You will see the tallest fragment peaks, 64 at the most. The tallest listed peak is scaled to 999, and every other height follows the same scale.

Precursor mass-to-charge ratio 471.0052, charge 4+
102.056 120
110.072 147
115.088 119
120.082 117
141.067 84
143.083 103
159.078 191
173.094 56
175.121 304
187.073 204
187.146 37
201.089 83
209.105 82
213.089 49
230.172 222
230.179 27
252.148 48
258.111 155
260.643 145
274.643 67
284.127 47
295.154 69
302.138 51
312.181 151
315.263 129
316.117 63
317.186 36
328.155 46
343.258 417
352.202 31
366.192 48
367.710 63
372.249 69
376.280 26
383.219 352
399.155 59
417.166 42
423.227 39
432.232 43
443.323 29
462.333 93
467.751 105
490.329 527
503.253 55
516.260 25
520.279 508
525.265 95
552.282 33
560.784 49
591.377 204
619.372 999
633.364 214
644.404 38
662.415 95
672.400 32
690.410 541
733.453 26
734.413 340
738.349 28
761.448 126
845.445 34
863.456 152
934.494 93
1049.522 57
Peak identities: 175.121 is y1 +R | 312.181 is y2 +H | 383.219 is y3 +A | 520.279 is y4 +H | 260.643 is y4 2+ | 633.364 is y5 +L | 317.186 is y5 2+ | 734.413 is y6 +T | 367.710 is y6 2+ | 863.456 is y7 +E | 432.232 is y7 2+ | 934.494 is y8 +A | 467.751 is y8 2+ | 1049.522 is y9 +D | 525.265 is y9 2+ | 560.784 is y10 2+ +A | 343.258 is b1 +[+229.1629]-L | 490.329 is b2 +F | 619.372 is b3 +Q[+0.9840] | 690.410 is b4 +A | 761.448 is b5 +A | 295.154 is y2-NH3 | 366.192 is y3-NH3 | 503.253 is y4-NH3 | 845.445 is y7-H2O | 423.227 is y7-H2O 2+ | 516.260 is y9-H2O 2+ | 672.400 is b4-H2O | 315.263 is a1 | 462.333 is a2 | 591.377 is a3 | 662.415 is a4 | 733.453 is a5 | 115.088 is internal AA-CO | 143.083 is internal AA | 159.078 is internal AD-CO | 173.094 is internal Q[+0.9840]A-CO | 187.073 is internal AD | 201.089 is internal Q[+0.9840]A | 209.105 is internal HA | 258.111 is internal AAD | 284.127 is internal AET-H2O | 302.138 is internal AET | 316.117 is internal DAE | 352.202 is internal TLH | 417.166 is internal DAET | 102.056 is immonium E | 110.072 is immonium H | 120.082 is immonium F | 230.172 is tag ion
ID: [+229.1629]-LFQ[+0.9840]AAADAETLHAHR (confident)
Molecular formula: C80[13C]4H130N23[15N]O25; Intensity explained: 93%; Cleavages seen: 14 of 14; Protein: Rubrerythrin (Dhaf_2295, B8FT92); Position in protein: 42-56

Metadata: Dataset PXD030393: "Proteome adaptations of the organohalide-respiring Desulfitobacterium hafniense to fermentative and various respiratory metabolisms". Species sampled: Desulfitobacterium hafniense DCB-2. Experimental condition: strain: DCB-2; material: cells; extract: OFF-Gel peptide fraction; fraction: 05. The digestion used trypsin. Setup: Orbitrap Fusion Lumos, HCD.